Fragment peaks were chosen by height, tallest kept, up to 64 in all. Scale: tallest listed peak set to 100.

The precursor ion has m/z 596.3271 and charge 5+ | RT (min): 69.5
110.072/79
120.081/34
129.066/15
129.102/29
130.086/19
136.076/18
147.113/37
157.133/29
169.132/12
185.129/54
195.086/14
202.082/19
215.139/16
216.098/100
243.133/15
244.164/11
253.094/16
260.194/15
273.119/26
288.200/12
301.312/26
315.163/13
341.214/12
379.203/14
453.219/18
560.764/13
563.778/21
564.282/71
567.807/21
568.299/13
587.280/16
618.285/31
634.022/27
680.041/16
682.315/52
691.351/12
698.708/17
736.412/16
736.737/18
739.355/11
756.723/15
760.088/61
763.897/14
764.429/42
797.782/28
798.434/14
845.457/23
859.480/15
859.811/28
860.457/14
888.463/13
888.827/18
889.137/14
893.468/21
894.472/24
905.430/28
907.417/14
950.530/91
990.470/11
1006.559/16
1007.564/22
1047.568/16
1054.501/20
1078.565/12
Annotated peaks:
| m/z | ion |
|---|---|
| 288.200 | y2 |
| 845.457 | y16^2+ |
| 950.530 | y18^2+ |
| 634.022 | y18^3+ |
| 1047.568 | y20^2+ |
| 698.708 | y20^3+ |
| 736.412 | y21^3+ |
| 760.088 | y22^3+ |
| 797.782 | y23^3+ |
| 859.480 | y26^3+ |
| 216.098 | b2 |
| 315.163 | b3 |
| 587.280 | b7 |
| 1078.565 | b12 |
| 202.082 | int SGG |
| 273.119 | int SGGA |
| 110.072 | imm(H) |
| 859.811 | y26^3+ isotope |
Rank 1: TNVSGGAIALGHPLGGSGSRITAHLVHELR (confidence 90%)
Mods: none
Elemental formula: C128H213N43O39
Calculated monoisotopic mass: 2976.6006 Da
Explained intensity: 38%
Bond coverage: 10 of 29
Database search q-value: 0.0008
Source protein: 3-ketoacyl-CoA thiolase, mitochondrial (Acaa2, Q8BWT1)
Species: Mus musculus
Measured neutral mass: 2976.599 Da
Residues whose order the peaks leave open: T1-N2, G5-A7, G11-H12, P13-L14, G15-E28, L29-R30

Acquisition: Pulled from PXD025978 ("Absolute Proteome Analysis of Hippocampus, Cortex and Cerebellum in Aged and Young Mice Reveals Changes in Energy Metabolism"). The sample comes from Mus musculus. Conditions of this sample: strain: C57BL/10J; extract: SDS lysate, MED FASP LysC and trypsin digest. The peptides come from proteins digested with trypsin. Instrument: Q Exactive HF; fragmentation: HCD.